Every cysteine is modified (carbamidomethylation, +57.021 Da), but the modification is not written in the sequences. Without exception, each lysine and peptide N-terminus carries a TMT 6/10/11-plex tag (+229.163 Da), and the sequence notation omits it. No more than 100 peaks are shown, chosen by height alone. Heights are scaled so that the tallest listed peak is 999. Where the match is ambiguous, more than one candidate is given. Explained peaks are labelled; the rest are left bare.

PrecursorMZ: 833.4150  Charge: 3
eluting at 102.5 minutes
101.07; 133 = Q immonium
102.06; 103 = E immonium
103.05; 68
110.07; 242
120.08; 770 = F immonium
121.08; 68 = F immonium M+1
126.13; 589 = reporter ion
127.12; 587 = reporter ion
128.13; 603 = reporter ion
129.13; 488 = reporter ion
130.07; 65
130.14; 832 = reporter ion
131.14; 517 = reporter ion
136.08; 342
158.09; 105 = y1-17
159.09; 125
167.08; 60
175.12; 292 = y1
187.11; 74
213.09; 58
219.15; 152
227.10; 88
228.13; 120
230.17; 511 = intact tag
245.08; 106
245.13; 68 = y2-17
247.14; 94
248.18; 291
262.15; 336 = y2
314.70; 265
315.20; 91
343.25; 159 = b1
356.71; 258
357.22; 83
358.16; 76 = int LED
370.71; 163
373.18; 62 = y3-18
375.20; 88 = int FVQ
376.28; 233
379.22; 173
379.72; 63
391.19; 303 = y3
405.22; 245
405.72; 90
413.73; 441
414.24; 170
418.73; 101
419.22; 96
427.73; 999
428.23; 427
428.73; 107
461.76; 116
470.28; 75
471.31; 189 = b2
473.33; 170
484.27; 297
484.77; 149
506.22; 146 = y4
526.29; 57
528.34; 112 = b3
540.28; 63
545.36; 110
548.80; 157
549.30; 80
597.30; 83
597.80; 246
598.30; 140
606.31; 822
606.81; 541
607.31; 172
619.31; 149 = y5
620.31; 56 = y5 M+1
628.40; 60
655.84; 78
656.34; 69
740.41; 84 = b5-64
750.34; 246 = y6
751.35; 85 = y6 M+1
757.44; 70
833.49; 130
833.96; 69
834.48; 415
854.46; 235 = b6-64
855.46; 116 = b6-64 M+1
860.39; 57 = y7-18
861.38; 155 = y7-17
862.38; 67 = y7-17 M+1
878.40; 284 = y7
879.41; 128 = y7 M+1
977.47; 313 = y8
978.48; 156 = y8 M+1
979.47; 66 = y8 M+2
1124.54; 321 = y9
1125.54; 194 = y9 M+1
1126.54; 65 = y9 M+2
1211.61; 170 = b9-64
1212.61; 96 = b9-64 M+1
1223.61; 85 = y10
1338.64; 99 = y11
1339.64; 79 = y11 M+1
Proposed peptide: LQGM(ox)ENLEDVFVQMLDESR
Match confidence: strong, 90%
Calculated mass: 2497.2032 Da
Error: +8.0 ppm
Explained intensity: 51%
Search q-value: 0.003
Protein: Complement factor B (CFB, P81187)
Position in protein: 455-473
Organism: Bos taurus
Neutral mass: 2497.223 Da
Order not shown by the fragments: M4-E8

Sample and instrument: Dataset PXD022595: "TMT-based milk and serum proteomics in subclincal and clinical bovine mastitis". organism=Bos taurus. The sample: material: serum. The digesting enzyme was trypsin. Data were collected on Q Exactive.